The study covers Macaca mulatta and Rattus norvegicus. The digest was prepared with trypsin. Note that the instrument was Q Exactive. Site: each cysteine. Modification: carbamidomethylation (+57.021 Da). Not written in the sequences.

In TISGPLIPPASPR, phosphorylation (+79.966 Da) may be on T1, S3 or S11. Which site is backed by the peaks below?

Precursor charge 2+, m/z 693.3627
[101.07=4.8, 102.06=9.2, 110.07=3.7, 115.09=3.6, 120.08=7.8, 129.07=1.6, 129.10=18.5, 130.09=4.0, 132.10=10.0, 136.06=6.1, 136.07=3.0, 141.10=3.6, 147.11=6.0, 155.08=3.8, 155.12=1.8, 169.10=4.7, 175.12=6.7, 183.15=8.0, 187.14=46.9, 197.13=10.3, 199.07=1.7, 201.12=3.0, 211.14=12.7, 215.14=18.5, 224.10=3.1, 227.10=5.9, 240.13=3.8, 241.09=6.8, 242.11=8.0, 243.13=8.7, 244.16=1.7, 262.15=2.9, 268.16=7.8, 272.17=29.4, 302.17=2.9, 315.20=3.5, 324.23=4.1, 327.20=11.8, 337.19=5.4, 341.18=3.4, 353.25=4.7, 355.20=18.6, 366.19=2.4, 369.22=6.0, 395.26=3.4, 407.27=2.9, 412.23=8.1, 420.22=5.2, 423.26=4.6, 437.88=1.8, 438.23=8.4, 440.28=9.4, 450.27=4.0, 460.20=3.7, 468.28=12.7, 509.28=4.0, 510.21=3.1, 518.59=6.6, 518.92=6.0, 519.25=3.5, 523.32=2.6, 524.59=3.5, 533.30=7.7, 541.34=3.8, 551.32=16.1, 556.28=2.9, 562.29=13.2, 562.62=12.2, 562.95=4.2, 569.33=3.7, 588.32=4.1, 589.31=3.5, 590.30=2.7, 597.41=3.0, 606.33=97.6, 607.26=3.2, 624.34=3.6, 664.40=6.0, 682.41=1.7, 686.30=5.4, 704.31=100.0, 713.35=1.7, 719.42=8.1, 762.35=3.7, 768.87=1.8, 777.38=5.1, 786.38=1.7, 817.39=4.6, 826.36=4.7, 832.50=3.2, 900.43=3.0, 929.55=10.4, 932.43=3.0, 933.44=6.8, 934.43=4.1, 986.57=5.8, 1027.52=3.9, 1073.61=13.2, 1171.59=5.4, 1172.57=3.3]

With the modification on S11 there is a fit to b(6) at 569.33, y(6) at 704.31 and y(7) at 817.39; with it on S3 there is not. What is seen for b(2) at 215.14, y(6) at 704.31 and y(11) at 1171.59 fits S11 and does not fit T1. S11 carries the modification: TISGPLIPPAS[Phospho]PR.

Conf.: confident, 99%
What each peak is: 141.10 = internal PA-CO; 155.08 = internal GP; 169.10 = internal PA; 175.12 = y(1); 183.15 = internal PL-CO; 187.14 = a(2); 197.13 = b(2)-H2O; 201.12 = internal IS; 211.14 = internal PL; 215.14 = b(2); 224.10 = internal SGP-H2O; 242.11 = internal SGP; 268.16 = internal GPL; 272.17 = y(2); 302.17 = b(3); 324.23 = internal PLI; 341.18 = b(4)-H2O; 355.20 = internal ISGP; 412.23 = y(4)-H3PO4; 438.23 = b(5)-H2O; 509.28 = y(5)-H3PO4; 510.21 = y(4); 541.34 = a(6); 551.32 = b(6)-H2O; 569.33 = b(6); 606.33 = y(6)-H3PO4; 607.26 = y(5); 664.40 = b(7)-H2O; 682.41 = b(7); 686.30 = y(6)-H2O; 704.31 = y(6); 719.42 = y(7)-H3PO4; 817.39 = y(7); 832.50 = y(8)-H3PO4; 929.55 = b(10)-H2O; 986.57 = y(10)-H3PO4; 1027.52 = y(9); 1073.61 = y(11)-H3PO4; 1171.59 = y(11)